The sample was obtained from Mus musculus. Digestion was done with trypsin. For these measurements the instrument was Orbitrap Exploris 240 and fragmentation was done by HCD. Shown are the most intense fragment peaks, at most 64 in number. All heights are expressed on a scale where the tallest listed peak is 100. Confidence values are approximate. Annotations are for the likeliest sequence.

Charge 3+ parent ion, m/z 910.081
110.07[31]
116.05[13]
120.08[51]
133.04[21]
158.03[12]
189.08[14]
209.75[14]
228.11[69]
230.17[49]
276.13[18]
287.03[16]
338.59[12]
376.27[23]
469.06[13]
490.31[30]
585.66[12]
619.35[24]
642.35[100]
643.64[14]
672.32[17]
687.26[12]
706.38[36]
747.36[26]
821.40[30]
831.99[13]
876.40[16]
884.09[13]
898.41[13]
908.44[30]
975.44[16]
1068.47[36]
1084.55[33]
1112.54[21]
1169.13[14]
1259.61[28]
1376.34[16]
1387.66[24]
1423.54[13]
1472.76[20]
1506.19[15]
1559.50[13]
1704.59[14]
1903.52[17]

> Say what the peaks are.
mz,ion
376.27,y1
490.31,y2
619.35,y3
706.38,y4
821.40,y5
908.44,y6
1068.47,y7
672.32,b6
898.41,b8
1112.54,b10
1259.61,b11
1387.66,b12
189.08,a2
1084.55,a10
120.08,imm(F)
133.04,imm(C(cam))
230.17,intact tag

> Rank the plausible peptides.
- SEIEGRPETIFQLC[Carbamidomethyl]C[Carbamidomethyl]SDSENK[TMT6plex] (secure)

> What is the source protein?
Rho guanine nucleotide exchange factor TIAM2 (Tiam2, Q6ZPF3), residues 1444 to 1464.

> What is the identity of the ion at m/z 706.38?
Ion y4 is the peak at m/z 706.38: the last 4 residues (SENK), charge 1+.

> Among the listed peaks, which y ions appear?
y1, y2, y3, y4, y5, y6 and y7.